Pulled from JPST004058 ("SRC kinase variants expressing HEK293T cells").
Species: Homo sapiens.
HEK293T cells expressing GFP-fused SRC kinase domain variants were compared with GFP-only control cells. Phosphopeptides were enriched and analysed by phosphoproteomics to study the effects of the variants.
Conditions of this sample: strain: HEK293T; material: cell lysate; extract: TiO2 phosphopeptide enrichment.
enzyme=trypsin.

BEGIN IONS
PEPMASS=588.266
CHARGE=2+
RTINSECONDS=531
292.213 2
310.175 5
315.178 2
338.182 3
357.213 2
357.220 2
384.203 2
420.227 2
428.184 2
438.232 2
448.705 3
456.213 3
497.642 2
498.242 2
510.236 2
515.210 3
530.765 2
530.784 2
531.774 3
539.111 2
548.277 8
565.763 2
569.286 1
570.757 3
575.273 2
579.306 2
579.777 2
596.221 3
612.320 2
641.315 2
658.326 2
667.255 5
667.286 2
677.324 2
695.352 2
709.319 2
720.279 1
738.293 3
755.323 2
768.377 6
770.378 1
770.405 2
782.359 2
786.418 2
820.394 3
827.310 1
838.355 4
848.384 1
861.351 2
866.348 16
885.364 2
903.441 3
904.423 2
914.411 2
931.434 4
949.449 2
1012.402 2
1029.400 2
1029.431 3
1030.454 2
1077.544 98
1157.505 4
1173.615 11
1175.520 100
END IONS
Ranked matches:
#1 RTGS[Phospho]NAAQYK [secure, 98%]
Modifications: phosphorylation on S4 | Calculated mass: 1174.5132 Da | Bond coverage: 6 of 9 | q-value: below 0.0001 | Protein match: Actin filament-associated protein 1 (AFAP1, Q8N556) | Protein's organism: Homo sapiens | Precursor neutral mass: 1174.517 Da
Identified fragments: 1175.520 -> precursor; 866.348 -> b8; 768.377 -> b8-H3PO4; 310.175 -> y2; 667.255 -> b6; 931.434 -> b9-H3PO4; 838.355 -> a8; 738.293 -> b7; 820.394 -> y8-H3PO4; 596.221 -> b5; 515.210 -> b9 2+; 438.232 -> y3; 498.242 -> b5-H3PO4; 384.203 -> b4-H3PO4; 861.351 -> y7; 420.227 -> y3-H2O; 1029.400 -> b9; 1012.402 -> b9-NH3; 677.324 -> y6-NH3; 315.178 -> b3; 569.286 -> b6-H3PO4; 720.279 -> b7-H2O